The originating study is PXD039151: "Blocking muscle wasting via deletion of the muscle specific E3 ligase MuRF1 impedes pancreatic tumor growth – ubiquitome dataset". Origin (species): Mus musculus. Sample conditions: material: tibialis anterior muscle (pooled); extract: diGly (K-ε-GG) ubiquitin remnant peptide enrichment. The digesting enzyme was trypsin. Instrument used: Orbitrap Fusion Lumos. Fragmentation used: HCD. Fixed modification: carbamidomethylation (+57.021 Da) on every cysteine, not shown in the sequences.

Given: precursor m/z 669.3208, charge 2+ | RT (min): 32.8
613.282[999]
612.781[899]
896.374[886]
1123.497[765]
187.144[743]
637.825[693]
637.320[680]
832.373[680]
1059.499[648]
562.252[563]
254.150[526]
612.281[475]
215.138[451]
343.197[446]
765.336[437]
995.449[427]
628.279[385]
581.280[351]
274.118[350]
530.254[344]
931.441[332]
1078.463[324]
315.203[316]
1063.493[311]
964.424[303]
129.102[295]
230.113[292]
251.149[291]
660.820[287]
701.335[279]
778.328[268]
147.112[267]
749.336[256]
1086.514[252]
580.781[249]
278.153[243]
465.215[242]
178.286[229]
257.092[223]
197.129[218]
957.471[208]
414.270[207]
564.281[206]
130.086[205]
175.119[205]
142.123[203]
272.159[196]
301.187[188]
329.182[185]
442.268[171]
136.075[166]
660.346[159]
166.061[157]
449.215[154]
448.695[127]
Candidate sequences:
- LTGAVM[+15.9949]HYGNMK: leaning, 70%
- LTGAVMHYGNM[+15.9949]K: doubtful, 25%
The doubt is over which residue is modified.
Measured neutral mass: 1336.627 Da
Peak identities, assuming the first:
y1 147.112
y2 278.153
y4 449.215
y5 612.281
y6 749.336
y7 896.374
y7(2+) 448.695
y8 995.449
y10 1123.497
y10(2+) 562.252
y11(2+) 612.781
b2 215.138
b3 272.159
b4 343.197
b5 442.268
y1-H2O 129.102
y1-NH3 130.086
y7-CH4SO 832.373
y8-CH4SO 931.441
y10-CH4SO 1059.499
y10-CH4SO(2+) 530.254
y11-CH4SO(2+) 580.781
b2-H2O 197.129
b3-H2O 254.150
a2 187.144
a4 315.203
a5 414.270
precursor-CH4SO(2+) 637.320
TGA internal 230.113
TGAV internal 329.182
immonium Y 136.075
y11-CH4SO(2+) M+1 581.280
y11(2+) M+1 613.282
precursor-CH4SO(2+) M+1 637.825